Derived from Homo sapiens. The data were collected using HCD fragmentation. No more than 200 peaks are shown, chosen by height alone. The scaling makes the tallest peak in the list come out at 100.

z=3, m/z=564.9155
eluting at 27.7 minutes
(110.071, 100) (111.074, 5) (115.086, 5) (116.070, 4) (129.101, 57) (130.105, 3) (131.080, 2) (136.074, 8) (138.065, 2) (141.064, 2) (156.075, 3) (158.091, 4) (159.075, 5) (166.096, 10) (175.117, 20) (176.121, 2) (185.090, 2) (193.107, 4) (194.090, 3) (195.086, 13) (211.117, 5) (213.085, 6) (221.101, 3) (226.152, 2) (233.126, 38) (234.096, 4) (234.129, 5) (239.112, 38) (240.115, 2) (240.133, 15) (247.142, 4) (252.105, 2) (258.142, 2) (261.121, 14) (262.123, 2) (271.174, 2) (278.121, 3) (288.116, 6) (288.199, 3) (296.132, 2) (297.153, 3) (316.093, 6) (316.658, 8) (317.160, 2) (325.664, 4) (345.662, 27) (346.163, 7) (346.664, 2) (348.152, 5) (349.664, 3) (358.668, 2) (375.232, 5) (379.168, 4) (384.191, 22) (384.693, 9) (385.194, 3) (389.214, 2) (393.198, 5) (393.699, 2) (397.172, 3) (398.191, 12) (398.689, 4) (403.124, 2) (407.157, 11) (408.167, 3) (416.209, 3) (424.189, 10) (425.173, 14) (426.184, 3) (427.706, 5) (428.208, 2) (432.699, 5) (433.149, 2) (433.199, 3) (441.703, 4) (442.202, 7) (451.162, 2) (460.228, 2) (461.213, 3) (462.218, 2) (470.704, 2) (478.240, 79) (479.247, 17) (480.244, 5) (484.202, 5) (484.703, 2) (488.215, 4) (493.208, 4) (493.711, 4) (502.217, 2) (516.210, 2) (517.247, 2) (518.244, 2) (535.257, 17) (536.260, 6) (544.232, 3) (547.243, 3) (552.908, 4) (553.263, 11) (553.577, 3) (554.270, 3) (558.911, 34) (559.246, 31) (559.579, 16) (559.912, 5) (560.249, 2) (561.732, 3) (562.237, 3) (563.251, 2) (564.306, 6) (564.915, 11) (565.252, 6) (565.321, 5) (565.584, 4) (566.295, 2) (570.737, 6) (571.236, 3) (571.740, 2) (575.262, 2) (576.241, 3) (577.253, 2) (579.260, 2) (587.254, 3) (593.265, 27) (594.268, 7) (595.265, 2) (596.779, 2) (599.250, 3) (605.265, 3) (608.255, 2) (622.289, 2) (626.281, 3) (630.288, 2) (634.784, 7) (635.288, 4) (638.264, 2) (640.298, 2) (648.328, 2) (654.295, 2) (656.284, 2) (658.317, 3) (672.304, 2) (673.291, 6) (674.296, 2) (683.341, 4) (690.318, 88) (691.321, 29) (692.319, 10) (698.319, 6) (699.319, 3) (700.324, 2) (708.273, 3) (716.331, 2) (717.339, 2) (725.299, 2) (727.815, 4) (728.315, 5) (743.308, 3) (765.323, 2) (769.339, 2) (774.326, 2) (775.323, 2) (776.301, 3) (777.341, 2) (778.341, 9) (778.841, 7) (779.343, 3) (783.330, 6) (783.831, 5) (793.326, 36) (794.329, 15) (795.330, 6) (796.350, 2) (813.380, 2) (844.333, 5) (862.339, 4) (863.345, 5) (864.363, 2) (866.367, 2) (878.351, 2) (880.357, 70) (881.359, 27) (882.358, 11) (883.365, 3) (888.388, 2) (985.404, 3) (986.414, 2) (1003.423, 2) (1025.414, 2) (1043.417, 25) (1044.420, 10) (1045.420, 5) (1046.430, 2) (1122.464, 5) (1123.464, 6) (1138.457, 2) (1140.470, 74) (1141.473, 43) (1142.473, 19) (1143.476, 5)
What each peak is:
880.36	y7
1043.42	y8 +Y
1140.47	y9 +P
570.74	y9(2+)
634.78	y10(2+) +K
727.82	y12(2+) +GE
778.34	y13(2+) +T
239.11	b2 +HT
296.13	b3 +G
425.17	b4 +E
553.26	b5 +K
325.66	b6(2+) +P
813.38	b7 +Y
129.10	y1-18
862.34	y7-18
1025.41	y8-18
1122.46	y9-18
561.73	y9-18(2+)
769.34	y13-18(2+)
221.10	b2-18
278.12	b3-18
535.26	b5-18
316.66	b6-18(2+)
796.35	b7-17
398.19	b7-18(2+)
656.28	b11-18(2+)
211.12	a2
558.91	p-18(3+)
564.92	p(3+)
131.08	internal-TG-28
141.06	internal-TG-18
159.08	internal-TG
226.15	internal-KP
233.13	internal-PY-28
240.13	internal-EK-18
258.14	internal-EK
261.12	internal-PY
288.12	internal-TGE
389.21	internal-KPY
416.21	internal-TGEK
110.07	immonium H
136.07	immonium Y
111.07	immonium H+i
130.11	y1-18+i
234.13	internal-PY-28+i
240.12	b2+i
262.12	internal-PY+i
317.16	b6-18(2+)+i
398.69	b7-18(2+)+i
536.26	b5-18+i
554.27	b5+i
559.25	p-18(3+)+i
559.58	p-18(3+)+2i
559.91	p-18(3+)+3i
562.24	y9-18(2+)+i
565.25	p(3+)+i
565.58	p(3+)+2i
571.24	y9(2+)+i
571.74	y9(2+)+2i
635.29	y10(2+)+i
728.32	y12(2+)+i
778.84	y13(2+)+i
779.34	y13(2+)+2i
881.36	y7+i
882.36	y7+2i
883.37	y7+3i
1044.42	y8+i
1045.42	y8+2i
1046.43	y8+3i
1123.46	y9-18+i
1141.47	y9+i
1142.47	y9+2i
1143.48	y9+3i
Potential peptides:
  HTGEKPYIC[+57.0215]NEC[+57.0215]GK [uncertain]
  HTGEKPYLC[+57.0215]NEC[+57.0215]GK [uncertain]
Precursor neutral mass: 1691.725 Da